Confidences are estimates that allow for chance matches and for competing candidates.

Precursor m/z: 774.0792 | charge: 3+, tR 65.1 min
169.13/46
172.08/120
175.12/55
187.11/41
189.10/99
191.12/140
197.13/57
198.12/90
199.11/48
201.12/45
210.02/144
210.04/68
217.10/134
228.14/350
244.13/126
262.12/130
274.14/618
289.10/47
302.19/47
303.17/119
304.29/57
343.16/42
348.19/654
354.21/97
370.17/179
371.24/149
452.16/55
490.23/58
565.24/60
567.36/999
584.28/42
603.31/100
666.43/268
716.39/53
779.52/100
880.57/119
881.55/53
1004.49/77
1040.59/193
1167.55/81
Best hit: FNIDILC(cam)QYIC(cam)TLVPVPVR
Conf.: high, 99%
Modifications: carbamidomethylation on C7 and carbamidomethylation on C11; Molecular formula: C106H170N26O28S2; Mass error: +1.7 ppm; Intensity explained: 43%; Backbone bonds with an ion: 11 of 18; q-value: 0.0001; Protein: protein-synthesizing GTPase (TGGT1_235970, A0A125YRD1); Position in protein: 224-242
Fragment matches:
169.13 int. VP-CO
175.12 y1
197.13 int. VP
262.12 b2
289.10 int. C(cam)Q
343.16 int. NID
354.21 y3-NH3
371.24 y3
452.16 int. C(cam)QY
490.23 b4
565.24 int. LC(cam)QY
567.36 y5
603.31 b5
666.43 y6
716.39 b6
1004.49 b8
1040.59 y9
1167.55 b9

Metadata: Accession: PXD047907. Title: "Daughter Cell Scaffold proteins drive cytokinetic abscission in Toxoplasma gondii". Sample: Toxoplasma gondii GT1. The sample: material: tachyzoites. Protease: trypsin. Measurements were performed with Q Exactive as the instrument.